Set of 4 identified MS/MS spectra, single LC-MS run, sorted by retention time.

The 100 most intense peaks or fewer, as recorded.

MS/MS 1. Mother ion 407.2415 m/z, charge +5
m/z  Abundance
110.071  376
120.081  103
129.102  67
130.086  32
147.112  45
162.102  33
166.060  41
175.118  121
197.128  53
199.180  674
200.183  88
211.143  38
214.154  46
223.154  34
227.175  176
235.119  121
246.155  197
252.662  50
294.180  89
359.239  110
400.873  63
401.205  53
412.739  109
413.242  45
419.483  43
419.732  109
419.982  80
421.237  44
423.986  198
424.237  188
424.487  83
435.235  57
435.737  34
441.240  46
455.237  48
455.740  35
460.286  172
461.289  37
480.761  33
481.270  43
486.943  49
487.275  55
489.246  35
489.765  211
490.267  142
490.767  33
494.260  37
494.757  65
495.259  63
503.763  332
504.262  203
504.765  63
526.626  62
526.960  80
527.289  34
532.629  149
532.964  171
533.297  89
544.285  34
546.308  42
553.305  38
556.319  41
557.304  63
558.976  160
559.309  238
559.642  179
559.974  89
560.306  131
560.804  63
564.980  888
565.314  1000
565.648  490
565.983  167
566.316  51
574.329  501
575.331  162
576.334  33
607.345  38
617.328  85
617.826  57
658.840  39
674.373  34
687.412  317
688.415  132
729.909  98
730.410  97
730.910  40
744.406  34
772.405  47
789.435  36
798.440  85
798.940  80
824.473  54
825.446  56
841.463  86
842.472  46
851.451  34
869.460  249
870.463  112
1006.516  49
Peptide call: LLIPHTRYTLHINTLAR 0.99
Molecular formula: C93H154N28O23; Neutral mass: 2031.171 Da; Order not fixed by the main ion series: T6-L10
Ion assignments: 175.118 [y1], 246.155 [y2], 359.239 [y3], 460.286 [y4], 574.329 [y5], 687.412 [y6], 824.473 [y7], 412.739 [y7^2], 729.909 [y12^2], 486.943 [y12^3], 798.440 [y13^2], 532.629 [y13^3], 564.980 [y14^3], 227.175 [b2], 556.319 [y5-H2O], 557.304 [y5-NH3], 789.435 [y13-H2O^2], 199.180 [a2], 211.143 [internal IP], 235.119 [internal PH], 461.289 [internal LIPH], 110.071 [imm. H], 200.183 [a2 M+1], 413.242 [y7^2 M+1], 487.275 [y12^3 M+1], 532.964 [y13^3 M+1], 533.297 [y13^3 M+2], 565.314 [y14^3 M+1], 565.648 [y14^3 M+2], 565.983 [y14^3 M+3], 575.331 [y5 M+1], 576.334 [y5 M+2], 688.415 [y6 M+1], 730.410 [y12^2 M+1], 730.910 [y12^2 M+2], 798.940 [y13^2 M+1]

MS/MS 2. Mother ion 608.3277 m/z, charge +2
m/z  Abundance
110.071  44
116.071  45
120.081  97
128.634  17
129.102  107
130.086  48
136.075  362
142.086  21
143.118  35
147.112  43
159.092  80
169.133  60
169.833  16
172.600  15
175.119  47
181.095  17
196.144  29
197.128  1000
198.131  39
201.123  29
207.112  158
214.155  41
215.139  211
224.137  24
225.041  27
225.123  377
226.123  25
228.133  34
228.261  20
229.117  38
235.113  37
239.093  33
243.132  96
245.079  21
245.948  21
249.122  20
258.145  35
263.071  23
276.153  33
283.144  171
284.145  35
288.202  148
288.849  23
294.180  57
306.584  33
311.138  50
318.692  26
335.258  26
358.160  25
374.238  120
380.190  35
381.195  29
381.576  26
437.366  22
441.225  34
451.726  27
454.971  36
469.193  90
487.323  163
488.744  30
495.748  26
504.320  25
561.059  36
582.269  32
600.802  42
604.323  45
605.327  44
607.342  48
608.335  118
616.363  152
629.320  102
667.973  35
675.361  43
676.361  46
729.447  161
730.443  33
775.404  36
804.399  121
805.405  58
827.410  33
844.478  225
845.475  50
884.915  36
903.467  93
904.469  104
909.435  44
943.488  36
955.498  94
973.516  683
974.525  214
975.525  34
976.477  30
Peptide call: [Acetyl]-TVEDLELNIK 0.99
Molecular formula: C53H90N12O20; Neutral mass: 1214.641 Da; Order not fixed by the main ion series: T1-V2, N8-I9
Ion assignments: 147.112 [y1], 374.238 [y3], 487.323 [y4], 616.363 [y5], 729.447 [y6], 844.478 [y7], 973.516 [y8], 243.132 [b2], 129.102 [y1-H2O], 130.086 [y1-NH3], 955.498 [y8-H2O], 225.123 [b2-H2O], 469.193 [b4-H2O], 582.269 [b5-H2O], 116.071 [a1], 215.139 [a2], 358.160 [internal EDL], 226.123 [b2-H2O M+1], 845.475 [y7 M+1], 974.525 [y8 M+1], 975.525 [y8 M+2]

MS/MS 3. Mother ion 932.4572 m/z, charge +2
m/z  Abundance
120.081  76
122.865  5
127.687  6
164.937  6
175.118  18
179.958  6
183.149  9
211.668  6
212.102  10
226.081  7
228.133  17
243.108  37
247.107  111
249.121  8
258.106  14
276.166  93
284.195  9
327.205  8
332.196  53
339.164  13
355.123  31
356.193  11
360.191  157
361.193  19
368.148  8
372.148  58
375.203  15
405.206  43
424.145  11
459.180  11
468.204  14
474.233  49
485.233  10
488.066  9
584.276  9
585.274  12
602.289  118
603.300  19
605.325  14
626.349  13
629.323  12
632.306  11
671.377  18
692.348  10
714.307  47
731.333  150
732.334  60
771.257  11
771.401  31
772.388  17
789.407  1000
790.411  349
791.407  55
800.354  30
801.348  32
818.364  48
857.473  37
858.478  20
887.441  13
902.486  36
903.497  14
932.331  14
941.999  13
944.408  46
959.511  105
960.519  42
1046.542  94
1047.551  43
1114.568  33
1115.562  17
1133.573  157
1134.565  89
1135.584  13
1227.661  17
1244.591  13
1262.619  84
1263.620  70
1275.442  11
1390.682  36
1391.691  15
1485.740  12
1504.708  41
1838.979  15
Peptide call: [Acetyl]-GFLNQESSGIPSSLETR 0.99
Molecular formula: C79H126N22O30; Neutral mass: 1862.900 Da; Order not fixed by the main ion series: G1-F2, S13-L14
Ion assignments: 175.118 [y1], 276.166 [y2], 405.206 [y3], 605.325 [y5], 692.348 [y6], 789.407 [y7], 902.486 [y8], 959.511 [y9], 1046.542 [y10], 1133.573 [y11], 1262.619 [y12], 1390.682 [y13], 1504.708 [y14], 247.107 [b2], 360.191 [b3], 474.233 [b4], 602.289 [b5], 731.333 [b6], 818.364 [b7], 771.401 [y7-H2O], 772.388 [y7-NH3], 1244.591 [y12-H2O], 584.276 [b5-H2O], 714.307 [b6-NH3], 800.354 [b7-H2O], 801.348 [b7-NH3], 944.408 [b9-H2O], 332.196 [a3], 228.133 [internal LN], 243.108 [internal NQ], 258.106 [internal QE], 356.193 [internal LNQ], 372.148 [internal NQE], 375.203 [internal FLN], 459.180 [internal NQES], 485.233 [internal LNQE], 120.081 [imm. F], 361.193 [b3 M+1], 732.334 [b6 M+1], 790.411 [y7 M+1], 791.407 [y7 M+2], 960.519 [y9 M+1], 1047.551 [y10 M+1], 1263.620 [y12 M+1], 1391.691 [y13 M+1]

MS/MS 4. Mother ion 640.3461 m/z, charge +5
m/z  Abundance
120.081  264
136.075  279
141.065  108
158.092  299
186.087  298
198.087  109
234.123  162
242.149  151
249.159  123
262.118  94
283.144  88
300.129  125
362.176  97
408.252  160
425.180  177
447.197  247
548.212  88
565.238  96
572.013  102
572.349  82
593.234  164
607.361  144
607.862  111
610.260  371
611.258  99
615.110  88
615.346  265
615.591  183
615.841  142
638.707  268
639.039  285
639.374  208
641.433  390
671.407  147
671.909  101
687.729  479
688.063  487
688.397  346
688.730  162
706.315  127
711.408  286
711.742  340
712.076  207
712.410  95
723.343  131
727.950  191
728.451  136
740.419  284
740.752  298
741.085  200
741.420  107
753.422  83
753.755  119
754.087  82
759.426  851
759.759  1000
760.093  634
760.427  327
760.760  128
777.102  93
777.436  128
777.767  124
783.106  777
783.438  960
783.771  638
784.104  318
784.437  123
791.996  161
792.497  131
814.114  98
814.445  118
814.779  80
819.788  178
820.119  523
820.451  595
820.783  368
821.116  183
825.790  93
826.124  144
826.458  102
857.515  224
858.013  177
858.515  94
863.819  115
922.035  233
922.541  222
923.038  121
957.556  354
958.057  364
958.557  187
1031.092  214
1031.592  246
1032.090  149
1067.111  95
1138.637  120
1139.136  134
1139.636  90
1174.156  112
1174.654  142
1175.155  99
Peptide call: NANFYLQAGSAFAEMKIKGLLDRKGLWR 0.99
Molecular formula: C146H229N41O38S; Neutral mass: 3196.694 Da; Order not fixed by the main ion series: N1-A2, G19-D22, R23-R28
Ion assignments: 408.252 [y6^2], 607.361 [y10^2], 671.407 [y11^2], 727.950 [y12^2], 791.996 [y13^2], 857.515 [y14^2], 572.013 [y14^3], 922.035 [y15^2], 957.556 [y16^2], 638.707 [y16^3], 1031.092 [y17^2], 687.729 [y17^3], 711.408 [y18^3], 740.419 [y19^3], 1138.637 [y20^2], 759.426 [y20^3], 1174.156 [y21^2], 783.106 [y21^3], 825.790 [y22^3], 186.087 [b2], 300.129 [b3], 447.197 [b4], 610.260 [b5], 723.343 [b6], 593.234 [b5-NH3], 706.315 [b6-NH3], 158.092 [a2], 234.123 [internal NF-CO], 242.149 [internal LQ], 262.118 [internal NF], 425.180 [internal NFY], 120.081 [imm. F], 136.075 [imm. Y], 572.349 [y14^3 M+1], 607.862 [y10^2 M+1], 611.258 [b5 M+1], 639.039 [y16^3 M+1], 639.374 [y16^3 M+2], 671.909 [y11^2 M+1], 688.063 [y17^3 M+1], 688.397 [y17^3 M+2], 688.730 [y17^3 M+3], 711.742 [y18^3 M+1], 712.076 [y18^3 M+2], 712.410 [y18^3 M+3], 728.451 [y12^2 M+1], 740.752 [y19^3 M+1], 741.085 [y19^3 M+2], 741.420 [y19^3 M+3], 759.759 [y20^3 M+1], 760.093 [y20^3 M+2], 760.427 [y20^3 M+3], 783.438 [y21^3 M+1], 783.771 [y21^3 M+2], 784.104 [y21^3 M+3], 792.497 [y13^2 M+1], 826.124 [y22^3 M+1], 826.458 [y22^3 M+2], 858.013 [y14^2 M+1], 858.515 [y14^2 M+2], 922.541 [y15^2 M+1], 923.038 [y15^2 M+2], 958.057 [y16^2 M+1], 958.557 [y16^2 M+2], 1031.592 [y17^2 M+1], 1032.090 [y17^2 M+2], 1139.136 [y20^2 M+1], 1139.636 [y20^2 M+2], 1174.654 [y21^2 M+1], 1175.155 [y21^2 M+2]

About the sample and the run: The specimen is from Homo sapiens. The proteins had been digested by trypsin. Ions fragmented via HCD.